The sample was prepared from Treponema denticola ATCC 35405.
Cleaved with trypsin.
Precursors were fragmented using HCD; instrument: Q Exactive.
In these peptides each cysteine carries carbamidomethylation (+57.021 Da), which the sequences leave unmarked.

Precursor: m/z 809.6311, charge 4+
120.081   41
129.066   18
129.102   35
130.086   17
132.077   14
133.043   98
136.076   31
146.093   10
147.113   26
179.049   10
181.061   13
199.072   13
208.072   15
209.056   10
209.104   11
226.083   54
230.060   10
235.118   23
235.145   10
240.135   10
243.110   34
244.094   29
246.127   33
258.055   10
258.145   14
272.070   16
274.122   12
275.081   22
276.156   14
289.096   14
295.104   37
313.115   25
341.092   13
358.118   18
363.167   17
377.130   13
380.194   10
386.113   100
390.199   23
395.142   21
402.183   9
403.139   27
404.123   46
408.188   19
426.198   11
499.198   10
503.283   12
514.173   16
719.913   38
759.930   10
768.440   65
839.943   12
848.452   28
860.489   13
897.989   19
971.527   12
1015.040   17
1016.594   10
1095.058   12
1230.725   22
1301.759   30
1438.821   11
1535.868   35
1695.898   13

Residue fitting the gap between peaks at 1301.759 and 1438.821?
Gap of 137.062 observed, consistent with residue mass 137.059 for histidine (H).

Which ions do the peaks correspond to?
147.11 (y1+) | 276.16 (y2+) | 390.20 (y3+) | 503.28 (y4+) | 860.49 (y7+) | 1016.59 (y8+) | 1230.73 (y10+) | 1301.76 (y11+) | 1438.82 (y12+) | 719.91 (y12++) | 1535.87 (y13+) | 768.44 (y13++) | 1695.90 (y14+) | 848.45 (y14++) | 897.99 (y15++) | 971.53 (y16++) | 1015.04 (y17++) | 1095.06 (y18++) | 244.09 (b2+) | 404.12 (b3+) | 129.10 (y1-H2O+) | 130.09 (y1-NH3+) | 258.15 (y2-H2O+) | 759.93 (y13-NH3++) | 839.94 (y14-NH3++) | 226.08 (b2-H2O+) | 386.11 (b3-H2O+) | 499.20 (b4-H2O+) | 209.10 (internal-HA) | 235.12 (internal-PH) | 243.11 (internal-NQ) | 246.13 (internal-CI-CO) | 274.12 (internal-CI) | 275.08 (internal-NC) | 289.10 (internal-QC) | 377.13 (internal-CSF-H2O) | 395.14 (internal-CSF) | 402.18 (internal-CIQ) | 403.14 (internal-QCN) | 120.08 (imm(F)) | 133.04 (imm(C(cam)))

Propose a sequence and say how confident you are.
ENCIQCNQCSFVCPHATIRPFLLNEK, probability 99%

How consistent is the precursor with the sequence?
Error +3.8 ppm vs. calculated m/z 809.6281.

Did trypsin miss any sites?
No, none.

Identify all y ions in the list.
y1, y2, y3, y4, y7, y8, y10, y11, y12, y13, y14, y15, y16, y17 and y18.